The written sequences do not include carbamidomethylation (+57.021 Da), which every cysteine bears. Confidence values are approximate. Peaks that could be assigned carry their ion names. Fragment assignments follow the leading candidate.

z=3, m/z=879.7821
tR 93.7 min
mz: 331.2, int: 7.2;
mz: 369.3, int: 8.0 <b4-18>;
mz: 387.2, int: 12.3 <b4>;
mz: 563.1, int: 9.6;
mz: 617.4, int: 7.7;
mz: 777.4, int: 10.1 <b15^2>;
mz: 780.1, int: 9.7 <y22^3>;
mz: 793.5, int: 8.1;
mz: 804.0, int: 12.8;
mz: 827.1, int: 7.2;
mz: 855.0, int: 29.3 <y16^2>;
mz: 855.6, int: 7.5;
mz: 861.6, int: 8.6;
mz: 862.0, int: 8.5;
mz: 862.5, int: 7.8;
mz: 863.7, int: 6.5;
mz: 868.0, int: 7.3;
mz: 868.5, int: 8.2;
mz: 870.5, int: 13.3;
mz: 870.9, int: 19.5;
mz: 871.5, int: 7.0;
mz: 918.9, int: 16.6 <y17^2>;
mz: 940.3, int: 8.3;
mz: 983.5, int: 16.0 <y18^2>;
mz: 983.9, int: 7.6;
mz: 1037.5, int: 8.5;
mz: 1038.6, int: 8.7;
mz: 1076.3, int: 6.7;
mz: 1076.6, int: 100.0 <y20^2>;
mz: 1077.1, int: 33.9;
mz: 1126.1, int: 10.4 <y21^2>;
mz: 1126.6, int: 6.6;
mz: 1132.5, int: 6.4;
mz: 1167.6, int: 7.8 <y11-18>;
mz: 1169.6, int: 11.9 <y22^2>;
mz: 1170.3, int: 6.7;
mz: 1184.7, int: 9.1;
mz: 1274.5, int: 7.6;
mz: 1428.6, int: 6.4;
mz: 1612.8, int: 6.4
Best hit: LSVSVGEEQPLTIVTNATNVEHGSR (prob. 90%)
Chemical formula: C111H185N33O41 | Monoisotopic mass: 2636.3406 Da | Precursor mass error: -6.1 ppm | Backbone bonds with an ion: 7 of 24 | Organism: Prymnesium parvum | Measured neutral mass: 2636.324 Da

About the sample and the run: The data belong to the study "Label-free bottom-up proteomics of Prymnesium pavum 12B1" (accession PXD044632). Origin (species): Prymnesium parvum. The proteins were cleaved with trypsin. Spectra from Orbitrap Fusion, fragmentation method CID. Fragments were measured at unit resolution, so match them within 0.5 m/z.